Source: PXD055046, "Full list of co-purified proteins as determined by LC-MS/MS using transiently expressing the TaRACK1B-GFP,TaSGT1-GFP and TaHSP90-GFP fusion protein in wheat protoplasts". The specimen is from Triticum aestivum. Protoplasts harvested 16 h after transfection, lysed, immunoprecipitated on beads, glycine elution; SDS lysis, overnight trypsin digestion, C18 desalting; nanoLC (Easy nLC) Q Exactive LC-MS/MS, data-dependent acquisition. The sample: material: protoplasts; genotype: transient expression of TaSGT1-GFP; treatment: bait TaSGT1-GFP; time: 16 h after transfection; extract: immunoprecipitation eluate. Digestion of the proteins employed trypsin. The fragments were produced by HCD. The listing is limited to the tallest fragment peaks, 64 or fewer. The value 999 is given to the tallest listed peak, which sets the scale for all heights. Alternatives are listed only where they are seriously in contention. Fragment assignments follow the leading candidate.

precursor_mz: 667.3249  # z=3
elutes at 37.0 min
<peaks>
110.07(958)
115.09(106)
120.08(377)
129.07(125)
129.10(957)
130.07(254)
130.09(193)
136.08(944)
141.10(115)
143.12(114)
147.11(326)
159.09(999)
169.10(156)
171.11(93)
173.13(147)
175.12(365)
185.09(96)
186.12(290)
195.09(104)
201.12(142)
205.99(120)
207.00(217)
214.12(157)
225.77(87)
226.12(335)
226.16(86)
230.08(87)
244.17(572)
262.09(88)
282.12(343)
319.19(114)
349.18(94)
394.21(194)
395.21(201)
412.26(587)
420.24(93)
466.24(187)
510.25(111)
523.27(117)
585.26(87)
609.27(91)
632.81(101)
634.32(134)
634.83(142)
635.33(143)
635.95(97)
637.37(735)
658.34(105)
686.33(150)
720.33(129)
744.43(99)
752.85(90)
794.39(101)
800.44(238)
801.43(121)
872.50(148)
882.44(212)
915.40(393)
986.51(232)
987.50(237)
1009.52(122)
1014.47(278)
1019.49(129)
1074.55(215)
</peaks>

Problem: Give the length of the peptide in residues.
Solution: 19 residues.

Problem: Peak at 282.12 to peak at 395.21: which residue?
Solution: The interval measures 113.09 and matches leucine or isoleucine (L/I), residue mass 113.08.

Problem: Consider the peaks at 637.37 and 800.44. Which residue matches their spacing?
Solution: Gap 163.07: tyrosine (Y), residue mass 163.06.

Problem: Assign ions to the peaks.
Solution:
y1 +K: 147.11
y2 +P: 244.17
y4 +PA: 412.26
y6 +PQ: 637.37
y6(2+): 319.19
y7 +Y: 800.44
y8 +W: 986.51
b3 +SGH: 282.12
b4 +I: 395.21
b5 +A: 466.24
b7 +GY: 686.33
b10 +GGD: 915.40
b11 +V: 1014.47
y1-H2O: 129.10
y1-NH3: 130.09
y2-H2O: 226.16
y15-H2O(2+): 794.39
a7: 658.34
int. AG: 129.07
int. PA-CO: 141.10
int. PA: 169.10
int. GH: 195.09
int. PQ: 226.12
int. GGD: 230.08
int. PQPA: 394.21
imm. H: 110.07
imm. Y: 136.08
imm. W: 159.09
y8 iso1: 987.50

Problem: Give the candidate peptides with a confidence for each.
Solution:
1. SGHIAGYGGDVWYPQPAPK 99%

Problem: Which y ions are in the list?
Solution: y1, y2, y4, y6, y7 and y8.

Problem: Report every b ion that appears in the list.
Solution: b3, b4, b5, b7, b10 and b11.